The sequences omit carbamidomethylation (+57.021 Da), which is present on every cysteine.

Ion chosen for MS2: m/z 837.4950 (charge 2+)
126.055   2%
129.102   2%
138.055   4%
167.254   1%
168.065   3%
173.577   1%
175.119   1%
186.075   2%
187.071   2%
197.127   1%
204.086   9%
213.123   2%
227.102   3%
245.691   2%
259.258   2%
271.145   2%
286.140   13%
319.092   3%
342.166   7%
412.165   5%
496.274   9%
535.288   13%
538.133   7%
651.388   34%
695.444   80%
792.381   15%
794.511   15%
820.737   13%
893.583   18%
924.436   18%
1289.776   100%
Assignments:
695.444,y7+
794.511,y8+ +V
893.583,y9+ +V
1289.776,y13+
187.071,b2+ +GE
286.140,b3+ +V
129.102,y1-H2O+
197.127,int. VP
227.102,int. PE
496.274,int. PEGLV
Sequence: GEVVPEGLVVPPALVAK
Estimated confidence: highly likely, 90%
Bond coverage: 6 of 16 | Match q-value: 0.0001 | Species: Chlamydomonas reinhardtii

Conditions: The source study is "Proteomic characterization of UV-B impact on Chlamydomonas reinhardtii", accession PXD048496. Sample organism: Chlamydomonas reinhardtii. Recorded for this sample: material: cells, membrane-enriched pellet; treatment: UV-B; time: 16 h; medium: High Salt Medium. For digestion, trypsin was used. Mass spectrometer: Q Exactive HF.